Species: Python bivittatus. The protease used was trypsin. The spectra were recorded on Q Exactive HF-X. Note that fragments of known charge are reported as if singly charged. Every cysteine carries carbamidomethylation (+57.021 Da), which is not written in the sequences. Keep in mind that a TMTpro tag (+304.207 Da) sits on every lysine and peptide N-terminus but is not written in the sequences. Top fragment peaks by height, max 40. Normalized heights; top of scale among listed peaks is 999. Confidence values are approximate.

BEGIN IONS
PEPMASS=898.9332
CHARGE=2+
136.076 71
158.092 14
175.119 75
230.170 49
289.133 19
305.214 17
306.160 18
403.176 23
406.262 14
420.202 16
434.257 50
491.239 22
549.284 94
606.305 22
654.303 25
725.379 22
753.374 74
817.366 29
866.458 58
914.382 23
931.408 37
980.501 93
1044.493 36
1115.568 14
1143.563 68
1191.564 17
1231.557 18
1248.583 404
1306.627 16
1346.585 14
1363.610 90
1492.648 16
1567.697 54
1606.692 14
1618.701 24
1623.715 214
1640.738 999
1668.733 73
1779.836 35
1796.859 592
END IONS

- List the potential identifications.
  EDGFLNYYANMR
Conf.: firm

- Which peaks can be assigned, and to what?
  136.076 (imm(Y)); 158.092 (y1-NH3); 175.119 (y1); 289.133 (y2-NH3); 305.214 (tag ion); 306.160 (y2); 403.176 (y3-NH3); 406.262 (a1); 420.202 (y3); 434.257 (b1); 491.239 (y4); 549.284 (b2); 606.305 (b3); 654.303 (y5); 725.379 (a4); 753.374 (b4); 817.366 (y6); 866.458 (b5); 914.382 (y7-NH3); 931.408 (y7); 980.501 (b6); 1044.493 (y8); 1115.568 (a7); 1143.563 (b7); 1191.564 (y9); 1231.557 (y10-NH3); 1248.583 (y10); 1306.627 (b8); 1346.585 (y11-NH3); 1363.610 (y11); 1796.859 (parent)